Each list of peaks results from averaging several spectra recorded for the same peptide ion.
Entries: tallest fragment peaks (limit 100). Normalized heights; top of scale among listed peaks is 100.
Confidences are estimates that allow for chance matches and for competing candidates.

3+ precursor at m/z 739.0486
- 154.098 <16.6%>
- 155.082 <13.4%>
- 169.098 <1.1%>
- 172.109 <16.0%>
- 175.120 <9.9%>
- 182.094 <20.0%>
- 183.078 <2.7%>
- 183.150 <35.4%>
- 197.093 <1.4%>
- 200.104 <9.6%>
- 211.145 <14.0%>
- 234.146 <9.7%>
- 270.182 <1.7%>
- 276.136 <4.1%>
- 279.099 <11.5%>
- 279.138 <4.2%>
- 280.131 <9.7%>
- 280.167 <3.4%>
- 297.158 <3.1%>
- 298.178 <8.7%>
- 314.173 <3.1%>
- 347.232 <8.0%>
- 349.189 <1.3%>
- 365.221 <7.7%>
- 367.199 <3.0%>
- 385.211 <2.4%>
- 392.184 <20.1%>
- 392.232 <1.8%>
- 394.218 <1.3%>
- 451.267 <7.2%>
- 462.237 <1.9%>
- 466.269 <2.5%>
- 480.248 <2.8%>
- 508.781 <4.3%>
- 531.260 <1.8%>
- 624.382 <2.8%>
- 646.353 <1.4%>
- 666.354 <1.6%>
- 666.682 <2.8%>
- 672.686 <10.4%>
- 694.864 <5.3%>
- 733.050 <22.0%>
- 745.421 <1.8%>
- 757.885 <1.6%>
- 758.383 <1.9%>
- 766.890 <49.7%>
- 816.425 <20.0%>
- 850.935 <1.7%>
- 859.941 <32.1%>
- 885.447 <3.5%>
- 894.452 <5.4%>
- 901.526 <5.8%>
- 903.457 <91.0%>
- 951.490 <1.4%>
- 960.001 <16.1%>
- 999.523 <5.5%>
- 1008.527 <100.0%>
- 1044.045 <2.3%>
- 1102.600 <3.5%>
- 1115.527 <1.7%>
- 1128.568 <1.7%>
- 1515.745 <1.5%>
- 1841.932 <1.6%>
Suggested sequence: QAPISSVGSGSVEDRVTQLER 99%
Modified residues: none | Chemical formula: C91H155N29O35 | Monoisotopic mass: 2214.1240 Da | Explained intensity: 80% | Cleavages seen: 14 of 20 | Species: Escherichia coli
Marked peaks: y1 +R 175.120, y5 646.353, y6 +V 745.421, y7 +R 901.526, y7(2+) 451.267, y8(2+) +D 508.781, y11(2+) +SVE 666.354, y12(2+) +G 694.864, y14(2+) +GS 766.890, y15(2+) +V 816.425, y16(2+) +S 859.941, y17(2+) +S 903.457, y18(2+) +I 960.001, y19(2+) +P 1008.527, y19(3+) 672.686, y20(2+) +A 1044.045, b2 +QA 200.104, b3 +P 297.158, y8-NH3 999.523, y9-NH3 1128.568, y14-NH3 1515.745, y14-H2O(2+) 757.885, y14-NH3(2+) 758.383, y16-H2O(2+) 850.935, y17-H2O(2+) 894.452, y18-NH3(2+) 951.490, b2-H2O 182.094, b2-NH3 183.078, b3-NH3 280.131, b4-H2O 392.232, b5-NH3 480.248, a2 172.109, p-H2O(3+) 733.050, int. AP 169.098, int. PI-CO 183.150, int. PI 211.145, int. PIS-H2O 280.167, int. PIS 298.178, int. PISS 385.211

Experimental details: Source species: Escherichia coli. Fragmentation was carried out by HCD.